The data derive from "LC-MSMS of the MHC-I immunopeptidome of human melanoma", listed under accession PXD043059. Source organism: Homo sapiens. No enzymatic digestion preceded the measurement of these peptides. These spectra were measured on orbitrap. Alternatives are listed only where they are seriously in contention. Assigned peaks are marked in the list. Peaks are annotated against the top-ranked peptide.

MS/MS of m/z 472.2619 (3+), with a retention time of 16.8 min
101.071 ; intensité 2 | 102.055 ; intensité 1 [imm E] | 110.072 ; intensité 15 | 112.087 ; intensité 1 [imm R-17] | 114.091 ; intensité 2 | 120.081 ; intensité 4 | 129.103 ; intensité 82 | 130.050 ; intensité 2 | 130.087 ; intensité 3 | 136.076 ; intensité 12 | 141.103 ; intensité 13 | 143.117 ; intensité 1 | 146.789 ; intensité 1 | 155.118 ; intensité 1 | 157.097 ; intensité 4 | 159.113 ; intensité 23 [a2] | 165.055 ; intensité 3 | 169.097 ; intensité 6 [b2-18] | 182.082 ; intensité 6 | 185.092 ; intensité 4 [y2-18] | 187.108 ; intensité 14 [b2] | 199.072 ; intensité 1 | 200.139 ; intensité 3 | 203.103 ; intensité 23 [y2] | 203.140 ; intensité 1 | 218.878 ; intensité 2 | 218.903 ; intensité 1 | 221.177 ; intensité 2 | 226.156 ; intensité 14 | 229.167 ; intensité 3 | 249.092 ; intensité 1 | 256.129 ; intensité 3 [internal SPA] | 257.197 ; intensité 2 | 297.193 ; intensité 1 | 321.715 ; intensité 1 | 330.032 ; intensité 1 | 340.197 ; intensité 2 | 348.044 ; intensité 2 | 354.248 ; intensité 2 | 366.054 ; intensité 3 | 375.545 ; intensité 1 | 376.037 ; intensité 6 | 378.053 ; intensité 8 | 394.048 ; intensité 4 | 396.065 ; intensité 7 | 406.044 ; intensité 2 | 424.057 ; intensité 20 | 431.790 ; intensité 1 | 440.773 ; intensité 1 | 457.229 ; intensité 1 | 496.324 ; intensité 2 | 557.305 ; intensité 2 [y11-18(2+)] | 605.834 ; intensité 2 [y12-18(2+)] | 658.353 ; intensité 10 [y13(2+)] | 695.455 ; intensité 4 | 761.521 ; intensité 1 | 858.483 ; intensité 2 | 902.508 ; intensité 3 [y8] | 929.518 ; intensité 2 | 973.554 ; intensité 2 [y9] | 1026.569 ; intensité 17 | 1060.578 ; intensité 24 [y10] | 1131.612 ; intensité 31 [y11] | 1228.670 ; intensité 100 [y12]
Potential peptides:
1. VSPASAGKRKTEPS: 99%
Bonds covered: 7 of 13 | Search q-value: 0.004 | Protein: Protein LYRIC (MTDH, Q86UE4) | Location: 307-320 | Observed mass: 1413.764 Da